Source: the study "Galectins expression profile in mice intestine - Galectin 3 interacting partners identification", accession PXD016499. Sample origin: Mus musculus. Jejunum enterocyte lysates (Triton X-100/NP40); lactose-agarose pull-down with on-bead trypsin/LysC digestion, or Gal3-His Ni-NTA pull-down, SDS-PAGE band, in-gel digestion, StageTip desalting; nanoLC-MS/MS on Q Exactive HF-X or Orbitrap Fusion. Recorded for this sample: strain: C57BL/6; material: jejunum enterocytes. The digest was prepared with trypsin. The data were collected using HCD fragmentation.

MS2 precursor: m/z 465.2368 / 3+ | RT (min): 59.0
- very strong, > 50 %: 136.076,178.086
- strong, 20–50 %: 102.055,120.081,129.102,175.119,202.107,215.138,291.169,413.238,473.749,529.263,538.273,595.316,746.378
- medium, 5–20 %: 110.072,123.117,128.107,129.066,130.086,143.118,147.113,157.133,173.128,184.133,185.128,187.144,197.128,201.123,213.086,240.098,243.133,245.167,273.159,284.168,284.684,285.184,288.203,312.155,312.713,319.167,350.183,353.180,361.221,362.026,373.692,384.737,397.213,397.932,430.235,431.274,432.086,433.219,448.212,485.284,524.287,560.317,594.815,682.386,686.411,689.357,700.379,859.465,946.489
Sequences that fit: {"(ac)-YLESLGEEQRK": "high"}
Monoisotopic mass: 1392.6885 Da | Mass error: +0.0 ppm | Matched intensity: 55% | Backbone bonds with an ion: 9 of 10 | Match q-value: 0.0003 | Protein: Nucleobindin-1 (Nucb1, Q02819) | Organism: Mus musculus | Measured neutral mass: 1392.689 Da
Fragment assignments: 102.06 = imm(E), 129.10 = y1-H2O, 130.09 = y1-NH3, 136.08 = imm(Y), 147.11 = y1, 173.13 = internal SL-CO, 178.09 = a1, 201.12 = internal SL, 215.14 = internal LE-CO, 243.13 = internal LE, 291.17 = a2, 319.17 = b2, 373.69 = y6++, 430.24 = y7++, 431.27 = y3, 448.21 = b3, 473.75 = y8++, 529.26 = y9-H2O++, 538.27 = y9++, 560.32 = y4, 594.82 = y10++, 595.32 = y10++ isotope, 689.36 = y5, 746.38 = y6, 859.47 = y7, 946.49 = y8